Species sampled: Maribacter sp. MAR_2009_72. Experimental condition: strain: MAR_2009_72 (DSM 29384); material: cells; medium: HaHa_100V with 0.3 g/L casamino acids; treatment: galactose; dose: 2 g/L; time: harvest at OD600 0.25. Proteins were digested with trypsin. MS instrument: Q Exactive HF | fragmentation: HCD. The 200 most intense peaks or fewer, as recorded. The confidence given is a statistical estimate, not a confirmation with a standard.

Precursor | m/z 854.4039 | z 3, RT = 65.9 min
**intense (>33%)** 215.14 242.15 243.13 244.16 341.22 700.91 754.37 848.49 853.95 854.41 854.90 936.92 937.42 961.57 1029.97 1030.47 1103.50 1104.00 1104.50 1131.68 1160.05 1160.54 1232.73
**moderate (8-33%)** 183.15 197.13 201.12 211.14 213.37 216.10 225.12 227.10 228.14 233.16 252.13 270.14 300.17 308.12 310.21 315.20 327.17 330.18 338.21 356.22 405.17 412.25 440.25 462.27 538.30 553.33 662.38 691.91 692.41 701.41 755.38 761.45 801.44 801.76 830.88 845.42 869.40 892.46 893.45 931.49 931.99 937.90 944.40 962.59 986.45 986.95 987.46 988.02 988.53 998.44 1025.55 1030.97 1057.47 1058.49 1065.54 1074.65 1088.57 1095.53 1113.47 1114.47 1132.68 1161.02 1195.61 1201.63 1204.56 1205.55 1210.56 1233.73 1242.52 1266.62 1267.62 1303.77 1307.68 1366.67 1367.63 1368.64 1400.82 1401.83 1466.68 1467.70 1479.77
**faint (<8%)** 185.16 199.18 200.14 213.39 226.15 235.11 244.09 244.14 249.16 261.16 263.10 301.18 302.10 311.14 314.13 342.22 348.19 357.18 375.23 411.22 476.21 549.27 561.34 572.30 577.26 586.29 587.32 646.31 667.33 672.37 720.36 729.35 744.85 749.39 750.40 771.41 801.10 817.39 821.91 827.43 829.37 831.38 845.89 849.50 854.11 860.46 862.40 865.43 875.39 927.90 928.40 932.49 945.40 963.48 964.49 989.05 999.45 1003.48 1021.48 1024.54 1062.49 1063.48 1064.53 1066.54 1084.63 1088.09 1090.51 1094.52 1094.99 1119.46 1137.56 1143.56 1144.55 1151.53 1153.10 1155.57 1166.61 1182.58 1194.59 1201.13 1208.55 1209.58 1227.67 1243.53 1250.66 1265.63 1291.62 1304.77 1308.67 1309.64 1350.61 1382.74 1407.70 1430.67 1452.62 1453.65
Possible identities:
1) EIIFSVPDRYVEDEDSEYSIR (prob. 99%)
Modifications: none
Explained intensity: 34%
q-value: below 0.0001
Observed mass: 2560.190 Da
Order not shown by the fragments: E1-I2, P7-D8, R9-V11, S19-R21
Fragment matches: 375.23 = y3 +SIR, 538.30 = y4 +Y, 667.33 = y5 +E, 754.37 = y6 +S, 869.40 = y7 +D, 998.44 = y8 +E, 1113.47 = y9 +D, 1242.52 = y10 +E, 830.88 = y13²⁺ +RYV, 936.92 = y15²⁺ +PD, 986.45 = y16²⁺ +V, 1029.97 = y17²⁺ +S, 1103.50 = y18²⁺ +F, 1160.05 = y19²⁺ +I, 243.13 = b2 +EI, 356.22 = b3 +I, 927.90 = y15-H2O²⁺, 928.40 = y15-NH3²⁺, 1094.99 = y18-NH3²⁺, 1151.53 = y19-NH3²⁺, 225.12 = b2-H2O, 338.21 = b3-H2O, 215.14 = a2, 330.18 = int IFS-H2O, 348.19 = int IFS, 244.14 = b2 13C, 755.38 = y6 13C, 831.38 = y13²⁺ 13C, 937.42 = y15²⁺ 13C, 986.95 = y16²⁺ 13C, 999.45 = y8 13C, 1030.47 = y17²⁺ 13C, 1030.97 = y17²⁺ 13C2, 1104.00 = y18²⁺ 13C, 1104.50 = y18²⁺ 13C2, 1114.47 = y9 13C, 1243.53 = y10 13C